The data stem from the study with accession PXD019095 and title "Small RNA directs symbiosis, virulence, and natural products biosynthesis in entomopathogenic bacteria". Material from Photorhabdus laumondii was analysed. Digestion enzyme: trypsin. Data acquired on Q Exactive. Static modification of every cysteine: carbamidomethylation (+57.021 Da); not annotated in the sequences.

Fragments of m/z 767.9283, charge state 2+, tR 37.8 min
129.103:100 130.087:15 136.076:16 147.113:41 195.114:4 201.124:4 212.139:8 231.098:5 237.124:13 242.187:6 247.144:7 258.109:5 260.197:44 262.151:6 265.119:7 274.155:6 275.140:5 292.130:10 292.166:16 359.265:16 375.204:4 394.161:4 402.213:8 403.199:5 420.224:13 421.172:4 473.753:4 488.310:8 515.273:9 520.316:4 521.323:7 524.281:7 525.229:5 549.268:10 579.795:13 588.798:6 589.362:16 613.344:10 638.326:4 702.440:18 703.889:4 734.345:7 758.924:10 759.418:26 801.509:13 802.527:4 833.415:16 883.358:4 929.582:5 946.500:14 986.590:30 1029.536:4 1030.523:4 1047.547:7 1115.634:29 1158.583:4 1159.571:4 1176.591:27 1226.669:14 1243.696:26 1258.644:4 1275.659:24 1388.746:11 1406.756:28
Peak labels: y1-H2O at 129.103, y2 at 260.197, y1 at 147.113, y9 at 986.590, y10 at 1115.634, y12 at 1406.756, b10 at 1176.591, y11 at 1243.696, p-NH3++ at 759.418, b11 at 1275.659, y6 at 702.440, immonium Y at 136.076, b7 at 833.415, y3 at 359.265, b2 at 292.166, y5 at 589.362, y1-NH3 at 130.087, b8 at 946.500, y11-NH3 at 1226.669, b3 at 420.224, b10-H2O++ at 579.795, y7 at 801.509, b12 at 1388.746, p-H2O++ at 758.924, y11-H2O++ at 613.344, internal-YQ at 292.130, b4 at 549.268, b9-H2O++ at 515.273, b3-H2O at 402.213, y4 at 488.310, b9++ at 524.281, b9 at 1047.547, b6 at 734.345, y2-H2O at 242.187, b2-H2O at 274.155, b10++ at 588.798, internal-TE at 231.098, internal-QE at 258.109, b3-NH3 at 403.199, b2-NH3 at 275.140, b10-NH3 at 1159.571, b11-NH3 at 1258.644, b9-H2O at 1029.536, internal-YQE at 421.172, b8++ at 473.753, b9-NH3 at 1030.523, b10-H2O at 1158.583
Candidate sequences:
  KYQEGQVLTEVLK (prob. 99%)
PTMs: none; Monoisotopic mass: 1533.8403 Da; Precursor mass error: +1.2 ppm; Intensity explained: 88%; Backbone bonds with an ion: 11 of 12; Organism: Photorhabdus laumondii; Observed mass: 1533.842 Da; Order not shown by the fragments: G5-Q6